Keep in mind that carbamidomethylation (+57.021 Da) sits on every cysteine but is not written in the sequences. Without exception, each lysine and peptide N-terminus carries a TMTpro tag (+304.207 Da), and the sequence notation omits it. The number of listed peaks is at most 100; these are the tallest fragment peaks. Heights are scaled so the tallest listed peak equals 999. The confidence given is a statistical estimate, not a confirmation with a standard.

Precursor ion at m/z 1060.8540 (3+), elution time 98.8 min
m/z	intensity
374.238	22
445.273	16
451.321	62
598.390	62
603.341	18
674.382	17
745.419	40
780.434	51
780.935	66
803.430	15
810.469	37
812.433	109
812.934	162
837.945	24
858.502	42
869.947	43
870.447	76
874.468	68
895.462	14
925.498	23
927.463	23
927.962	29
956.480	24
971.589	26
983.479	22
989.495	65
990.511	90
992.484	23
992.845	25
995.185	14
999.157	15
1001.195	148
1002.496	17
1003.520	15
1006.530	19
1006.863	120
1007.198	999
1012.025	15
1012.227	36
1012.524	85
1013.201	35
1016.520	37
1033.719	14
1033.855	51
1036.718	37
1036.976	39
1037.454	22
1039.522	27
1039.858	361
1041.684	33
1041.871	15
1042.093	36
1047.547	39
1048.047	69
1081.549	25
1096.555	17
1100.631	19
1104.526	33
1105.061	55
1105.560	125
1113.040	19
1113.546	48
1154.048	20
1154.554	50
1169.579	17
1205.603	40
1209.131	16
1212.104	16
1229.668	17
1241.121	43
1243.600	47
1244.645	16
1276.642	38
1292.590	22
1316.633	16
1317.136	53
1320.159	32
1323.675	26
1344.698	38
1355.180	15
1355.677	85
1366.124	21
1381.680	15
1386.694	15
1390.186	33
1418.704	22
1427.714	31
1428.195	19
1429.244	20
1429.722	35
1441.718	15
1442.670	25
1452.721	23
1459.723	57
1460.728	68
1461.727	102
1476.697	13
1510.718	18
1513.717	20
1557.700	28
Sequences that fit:
- S[+79.9663]ASAAAILEEDDSKDDM[+15.9949]EFK | probable, 85%
- SAS[+79.9663]AAAILEEDDSKDDM[+15.9949]EFK | outside chance, 15%
PTMs: phosphorylation on S1 and oxidation on M17
Elemental formula: C114[13C]21H218N25[15N]6O51PS
Calculated monoisotopic mass: 3179.5403 Da
Explained intensity: 39%
Backbone bonds with an ion: 11 of 19
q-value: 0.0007
Source protein: Rhoptry-associated protein 1 (PF3D7_1410400, Q8ILZ1)
Position in protein: 104-123
Measured neutral mass: 3179.540 Da
Fragment assignments for the first candidate: 445.27 [b(2)-H3PO4], 451.32 [y(1)], 598.39 [y(2)], 603.34 [b(4)-H3PO4], 674.38 [b(5)-H3PO4], 745.42 [b(6)-H3PO4], 780.43 [y(8)-CH4SO²⁺], 780.94 [y(8)-CH4SO²⁺ M+1], 803.43 [y(8)-H2O²⁺], 810.47 [y(4)-CH4SO], 812.43 [y(8)²⁺], 812.93 [y(8)²⁺ M+1], 837.95 [y(9)-CH4SO²⁺], 858.50 [b(7)-H3PO4], 869.95 [y(9)²⁺], 870.45 [y(9)²⁺ M+1], 874.47 [y(4)], 895.46 [y(10)-CH4SO²⁺], 925.50 [y(5)-CH4SO], 927.46 [y(10)²⁺], 927.96 [y(10)²⁺ M+1], 956.48 [b(7)], 971.59 [b(8)-H3PO4], 983.48 [y(11)-NH3²⁺], 989.50 [y(5)], 1039.52 [p-CH4SO³⁺], 1047.55 [b(15)-H3PO4²⁺], 1048.05 [b(15)-H3PO4²⁺ M+1], 1100.63 [b(9)-H3PO4], 1104.53 [y(6)], 1105.06 [b(16)-H3PO4²⁺], 1105.56 [b(16)-H3PO4²⁺ M+1], 1113.04 [y(13)²⁺], 1113.55 [y(13)²⁺ M+1], 1154.05 [b(16)²⁺], 1154.55 [b(16)²⁺ M+1], 1169.58 [y(14)²⁺], 1229.67 [b(10)-H3PO4], 1316.63 [b(19)-H3PO4²⁺], 1344.70 [b(11)-H3PO4], 1355.18 [y(19)²⁺], 1442.67 [b(11)], 1459.72 [b(12)-H3PO4], 1460.73 [b(12)-H3PO4 M+1], 1461.73 [b(12)-H3PO4 M+2], 1557.70 [b(12)]

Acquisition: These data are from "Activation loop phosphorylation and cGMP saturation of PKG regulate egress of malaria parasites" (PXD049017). Taxonomy: Plasmodium falciparum 3D7. Sample details: strain: 3D7; material: schizonts; treatment: compound 2 for 2 h then washout for 15 min; extract: phosphopeptides (SMOAC TiO2 and Fe-NTA), high pH reversed-phase fraction; tmt mix: PKG-GFP control, pkg T695A and pkg T695E lines (rapamycin treated), 3 biological x 2 technical replicates; fraction: 4. For digestion, trypsin was used. Run on Orbitrap Eclipse, fragmented with CID.